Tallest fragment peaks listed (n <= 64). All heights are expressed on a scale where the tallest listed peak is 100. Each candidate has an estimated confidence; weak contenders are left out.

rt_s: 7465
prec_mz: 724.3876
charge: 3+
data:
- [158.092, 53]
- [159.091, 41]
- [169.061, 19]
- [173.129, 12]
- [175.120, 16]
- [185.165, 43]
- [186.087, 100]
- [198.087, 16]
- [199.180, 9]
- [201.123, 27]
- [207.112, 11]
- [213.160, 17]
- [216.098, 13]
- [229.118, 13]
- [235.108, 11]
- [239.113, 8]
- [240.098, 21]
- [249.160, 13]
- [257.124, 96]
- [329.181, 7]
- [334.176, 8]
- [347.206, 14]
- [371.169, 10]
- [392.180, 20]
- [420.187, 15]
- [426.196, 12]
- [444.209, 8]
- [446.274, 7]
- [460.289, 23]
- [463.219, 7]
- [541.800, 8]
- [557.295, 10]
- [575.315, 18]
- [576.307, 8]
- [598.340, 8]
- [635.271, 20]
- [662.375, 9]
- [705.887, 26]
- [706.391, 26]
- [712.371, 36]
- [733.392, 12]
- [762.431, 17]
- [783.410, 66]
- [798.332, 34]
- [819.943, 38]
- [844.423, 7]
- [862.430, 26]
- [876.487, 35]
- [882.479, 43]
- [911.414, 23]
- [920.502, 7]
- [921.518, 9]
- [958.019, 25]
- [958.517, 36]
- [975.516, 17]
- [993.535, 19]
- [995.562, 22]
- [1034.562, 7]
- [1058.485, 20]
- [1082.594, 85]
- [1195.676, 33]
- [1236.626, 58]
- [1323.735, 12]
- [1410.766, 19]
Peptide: NAAYLDLSQISLVAHDIATR
Probability correct: 0.99
Formula: C95H155N27O31
Calculated mass: 2170.1382 Da
Error: +1.3 ppm
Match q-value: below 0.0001
Taxon: Nematostella vectensis
Precursor neutral mass: 2170.141 Da
Stretches of unproven order: N1-A2, A18-T19
What each peak is: {"y1": 175.120, "y3": 347.206, "y4": 460.289, "y5": 575.315, "y6": 712.371, "y7": 783.410, "y8": 882.479, "y9": 995.562, "y10": 1082.594, "y10 2+": 541.800, "y11": 1195.676, "y11 2+": 598.340, "y12": 1323.735, "y12 2+": 662.375, "y13": 1410.766, "y13 2+": 705.887, "y14 2+": 762.431, "y15 2+": 819.943, "y16 2+": 876.487, "y17 2+": 958.019, "y18 2+": 993.535, "b2": 186.087, "b3": 257.124, "b4": 420.187, "b2-NH3": 169.061, "b3-H2O": 239.113, "b3-NH3": 240.098, "a2": 158.092, "internal LS-CO": 173.129, "internal LV-CO": 185.165, "internal SQ-H2O": 198.087, "internal LS": 201.123, "internal AY-CO": 207.112, "internal LV": 213.160, "internal SQ": 216.098, "internal LD": 229.118, "internal AY": 235.108, "internal LSQ": 329.181, "internal YLD": 392.180, "internal DLSQ": 444.209, "internal AYLD": 463.219, "y13 2+ M+1": 706.391, "y17 2+ M+1": 958.517}

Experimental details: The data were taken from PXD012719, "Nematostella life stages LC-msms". The sample material stems from Nematostella vectensis. The proteins underwent trypsin digestion. Spectra from Q Exactive, fragmentation method HCD.